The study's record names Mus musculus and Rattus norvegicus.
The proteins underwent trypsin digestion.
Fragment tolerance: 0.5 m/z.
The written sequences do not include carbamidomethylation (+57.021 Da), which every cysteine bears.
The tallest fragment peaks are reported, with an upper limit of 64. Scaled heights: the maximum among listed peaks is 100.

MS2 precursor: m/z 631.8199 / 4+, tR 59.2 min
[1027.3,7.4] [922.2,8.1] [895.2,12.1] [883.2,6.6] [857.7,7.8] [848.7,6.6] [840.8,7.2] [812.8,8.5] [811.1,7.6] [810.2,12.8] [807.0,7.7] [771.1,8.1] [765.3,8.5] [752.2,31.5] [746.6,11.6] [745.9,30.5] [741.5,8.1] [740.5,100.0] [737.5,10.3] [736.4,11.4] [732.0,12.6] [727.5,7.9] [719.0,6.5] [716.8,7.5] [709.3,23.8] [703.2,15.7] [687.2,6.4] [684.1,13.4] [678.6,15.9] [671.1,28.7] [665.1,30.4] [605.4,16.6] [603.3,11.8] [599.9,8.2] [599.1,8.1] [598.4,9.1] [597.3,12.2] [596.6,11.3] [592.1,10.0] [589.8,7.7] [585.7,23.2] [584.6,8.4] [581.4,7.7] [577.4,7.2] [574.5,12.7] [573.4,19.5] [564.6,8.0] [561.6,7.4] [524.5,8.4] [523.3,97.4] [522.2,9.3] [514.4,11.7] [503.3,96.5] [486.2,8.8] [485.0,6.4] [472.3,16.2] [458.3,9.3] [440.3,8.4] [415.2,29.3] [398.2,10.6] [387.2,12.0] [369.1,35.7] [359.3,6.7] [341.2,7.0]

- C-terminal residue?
  Arginine, symbol R.

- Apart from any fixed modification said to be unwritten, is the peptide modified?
  No, there is none to report.

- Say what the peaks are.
  b_16++: 740.5
y_9++: 523.3
y_6++: 369.1
y_21+++: 752.2
y_5: 573.4
y_4: 472.3
b_19++: 895.2
y_6: 736.4
y_13++: 765.3
y_16++: 922.2
y_15++: 857.7
b_21++: 1027.3
y_3-H2O: 341.2
y_3: 359.3

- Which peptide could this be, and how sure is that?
  1. GGGVGADPAEALRPACPPDYTLALR - confident